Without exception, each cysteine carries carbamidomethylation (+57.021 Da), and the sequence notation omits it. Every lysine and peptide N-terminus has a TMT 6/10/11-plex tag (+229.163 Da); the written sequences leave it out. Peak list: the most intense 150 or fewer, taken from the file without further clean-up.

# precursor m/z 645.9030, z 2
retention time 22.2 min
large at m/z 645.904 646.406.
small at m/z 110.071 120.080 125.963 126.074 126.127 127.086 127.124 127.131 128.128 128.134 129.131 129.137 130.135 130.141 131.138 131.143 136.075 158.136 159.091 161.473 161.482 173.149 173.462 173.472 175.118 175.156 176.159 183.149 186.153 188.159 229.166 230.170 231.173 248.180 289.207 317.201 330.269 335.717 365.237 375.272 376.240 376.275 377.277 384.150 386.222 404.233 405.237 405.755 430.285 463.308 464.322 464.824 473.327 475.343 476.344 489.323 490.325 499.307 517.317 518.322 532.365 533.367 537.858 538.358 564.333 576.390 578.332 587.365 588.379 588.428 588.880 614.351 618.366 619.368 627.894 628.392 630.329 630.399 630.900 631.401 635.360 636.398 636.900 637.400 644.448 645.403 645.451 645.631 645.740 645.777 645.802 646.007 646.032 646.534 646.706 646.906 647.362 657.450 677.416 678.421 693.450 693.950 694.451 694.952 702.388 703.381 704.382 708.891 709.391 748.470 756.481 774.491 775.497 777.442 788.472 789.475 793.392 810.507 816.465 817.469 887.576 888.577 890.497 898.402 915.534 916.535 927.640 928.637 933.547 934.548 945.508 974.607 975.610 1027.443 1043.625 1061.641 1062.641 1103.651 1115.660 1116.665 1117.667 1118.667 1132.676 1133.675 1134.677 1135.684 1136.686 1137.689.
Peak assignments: 376.28 [y(1)]; 475.34 [y(2)]; 588.43 [y(3)]; 774.49 [y(5)]; 887.58 [y(6)]; 974.61 [y(7)]; 317.20 [b(1)]; 404.23 [b(2)]; 517.32 [b(3)]; 703.38 [b(5)]; 816.47 [b(6)]; 915.53 [b(7)]; 756.48 [y(5)-H2O]; 386.22 [b(2)-H2O]; 499.31 [b(3)-H2O]; 289.21 [a(1)]; 376.24 [a(2)]; 489.32 [a(3)]; 788.47 [a(6)]; 636.90 [precursor-H2O++]; 645.90 [precursor++]; 230.17 [cleaved tag]; 126.13 [reporter ion]; 127.12 [reporter ion]; 127.13 [reporter ion]; 128.13 [reporter ion]; 128.13 [reporter ion]; 129.13 [reporter ion]; 129.14 [reporter ion]; 130.14 [reporter ion]; 130.14 [reporter ion]; 131.14 [reporter ion]; 131.14 [reporter ion]; 231.17 [cleaved tag iso1]; 377.28 [y(1) iso1]; 405.24 [b(2) iso1]; 476.34 [y(2) iso1]; 490.33 [a(3) iso1]; 518.32 [b(3) iso1]; 637.40 [precursor-H2O++ iso1]; 646.41 [precursor++ iso1]; 646.91 [precursor++ iso2]; 704.38 [b(5) iso1]; 775.50 [y(5) iso1]; 789.48 [a(6) iso1]; 817.47 [b(6) iso1]; 888.58 [y(6) iso1]; 916.54 [b(7) iso1]; 975.61 [y(7) iso1]
Likeliest peptide: SSLEGLVK (confidence 98%)
Elemental formula: C52[13C]8H105N11[15N]2O17; Calculated monoisotopic mass: 1289.7960 Da; Mass error: -3.6 ppm; Taxon: Chaetomium thermophilum; Residues whose order the peaks leave open: E4-G5

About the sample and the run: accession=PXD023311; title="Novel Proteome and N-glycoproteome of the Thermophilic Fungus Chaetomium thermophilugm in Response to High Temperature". Material from Thermochaetoides thermophila was analysed. The sample: strain: CGMCC 3.17990; material: mycelium; medium: CCM medium; time: 3 days growth; temperature: 30, 50 and 55 °C mixed in one TMT set; fraction: 9. Proteolysis was carried out with trypsin. Instrument used: Q Exactive Plus. Fragmentation used: HCD.